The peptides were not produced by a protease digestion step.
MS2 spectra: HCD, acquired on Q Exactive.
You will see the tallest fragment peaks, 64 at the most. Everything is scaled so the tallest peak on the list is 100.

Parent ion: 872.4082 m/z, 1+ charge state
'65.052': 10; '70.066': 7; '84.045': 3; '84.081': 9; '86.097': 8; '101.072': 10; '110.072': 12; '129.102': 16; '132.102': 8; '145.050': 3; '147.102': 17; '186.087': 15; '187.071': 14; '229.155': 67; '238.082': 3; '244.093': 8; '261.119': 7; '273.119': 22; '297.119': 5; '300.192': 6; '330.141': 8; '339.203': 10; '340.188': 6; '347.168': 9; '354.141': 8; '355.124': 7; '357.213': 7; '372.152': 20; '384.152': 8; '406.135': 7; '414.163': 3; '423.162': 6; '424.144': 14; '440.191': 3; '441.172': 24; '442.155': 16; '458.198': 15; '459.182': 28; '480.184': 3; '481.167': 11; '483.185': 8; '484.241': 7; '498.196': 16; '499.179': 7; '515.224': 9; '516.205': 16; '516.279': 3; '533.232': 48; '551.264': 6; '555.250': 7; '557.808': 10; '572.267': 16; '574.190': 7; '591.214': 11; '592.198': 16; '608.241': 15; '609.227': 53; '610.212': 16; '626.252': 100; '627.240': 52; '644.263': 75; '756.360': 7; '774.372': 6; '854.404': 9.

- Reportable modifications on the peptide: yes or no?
  No.

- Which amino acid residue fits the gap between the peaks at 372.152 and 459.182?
  Delta = 87.030; match: serine (S) (residue mass 87.032).

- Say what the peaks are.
  70.066 P immonium
84.045 E-H2O immonium
86.097 L/I immonium
101.072 Q immonium
132.102 y1
186.087 internal GQ
187.071 b2
229.155 y2
244.093 b3
273.119 internal GQS
330.141 internal GQSG
339.203 y3-H2O
354.141 b4-H2O
355.124 b4-NH3
357.213 y3
372.152 b4
441.172 b5-H2O
442.155 b5-NH3
459.182 b5
484.241 y5-NH3
498.196 b6-H2O
499.179 b6-NH3
516.205 b6
626.252 b7-H2O
627.240 b7-NH3
644.263 b7
854.404 parent-H2O

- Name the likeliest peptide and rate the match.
  GEGQSGQPL
Reliability: firm

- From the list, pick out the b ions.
  b2, b3, b4, b5, b6 and b7.

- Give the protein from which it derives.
  E3 ubiquitin-protein ligase TRIM8 (TRIM8, Q9BZR9), residues 408 to 416.